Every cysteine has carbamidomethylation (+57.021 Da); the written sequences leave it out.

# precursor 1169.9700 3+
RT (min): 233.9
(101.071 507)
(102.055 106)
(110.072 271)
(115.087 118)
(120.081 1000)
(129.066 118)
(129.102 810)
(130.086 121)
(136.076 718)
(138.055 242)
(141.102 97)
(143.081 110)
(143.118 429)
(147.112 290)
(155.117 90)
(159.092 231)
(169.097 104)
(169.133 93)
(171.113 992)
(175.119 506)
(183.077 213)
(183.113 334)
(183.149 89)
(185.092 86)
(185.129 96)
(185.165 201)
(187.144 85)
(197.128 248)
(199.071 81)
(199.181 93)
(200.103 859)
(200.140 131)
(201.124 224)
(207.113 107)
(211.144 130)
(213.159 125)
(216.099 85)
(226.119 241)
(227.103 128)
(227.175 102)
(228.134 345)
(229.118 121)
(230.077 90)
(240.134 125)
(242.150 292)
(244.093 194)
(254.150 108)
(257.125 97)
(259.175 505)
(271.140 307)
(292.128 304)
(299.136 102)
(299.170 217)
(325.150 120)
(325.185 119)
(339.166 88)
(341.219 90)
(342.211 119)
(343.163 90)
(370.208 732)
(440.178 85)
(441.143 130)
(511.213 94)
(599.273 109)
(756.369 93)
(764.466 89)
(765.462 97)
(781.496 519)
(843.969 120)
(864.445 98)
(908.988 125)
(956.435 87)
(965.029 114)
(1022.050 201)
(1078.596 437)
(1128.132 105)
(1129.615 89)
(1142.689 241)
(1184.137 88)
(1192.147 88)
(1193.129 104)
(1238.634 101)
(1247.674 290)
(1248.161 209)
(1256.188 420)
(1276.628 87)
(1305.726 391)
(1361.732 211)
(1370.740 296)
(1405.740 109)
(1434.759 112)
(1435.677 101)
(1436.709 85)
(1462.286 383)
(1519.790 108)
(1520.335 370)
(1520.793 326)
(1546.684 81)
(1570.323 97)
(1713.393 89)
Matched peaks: 175.119 (y1), 781.496 (y7), 1142.689 (y10), 843.969 (y14 2+), 965.029 (y16 2+), 1022.050 (y17 2+), 1078.596 (y18 2+), 1128.132 (y19 2+), 1192.147 (y20 2+), 1256.188 (y21 2+), 1305.726 (y22 2+), 1462.286 (y26 2+), 1519.790 (y27 2+), 171.113 (b2), 242.150 (b3), 370.208 (b4), 764.466 (y7-NH3), 1247.674 (y21-NH3 2+), 143.118 (a2), 342.211 (a4), 230.077 (internal-DGG), 257.125 (internal-GAQ), 271.140 (internal-AAQ), 299.170 (internal-AQV), 341.219 (internal-QVL), 343.163 (internal-QVD), 101.071 (immonium Q), 102.055 (immonium E), 120.081 (immonium F)
Assignment: VAAQVDGGAQVQQVLNIECLRDFLTPPLLSVR via the M+1 peak [0.90]
Modified residues: only the fixed ones
Theoretical neutral mass: 3505.8715 Da
Share of listed intensity explained: 42%
Backbone bonds with an ion: 16 of 31
Taxon: Homo sapiens
Precursor neutral mass: 3506.888 Da (M+1 peak)
Stretches of unproven order: V1-A2, G7-Q10, I17-E18, C19-D22, F23-T25, P26-V31

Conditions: The sample was sourced from Homo sapiens. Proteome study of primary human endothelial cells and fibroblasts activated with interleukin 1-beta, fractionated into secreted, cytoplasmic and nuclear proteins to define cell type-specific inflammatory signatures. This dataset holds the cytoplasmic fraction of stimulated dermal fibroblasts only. enzyme=trypsin. Acquired with HCD fragmentation.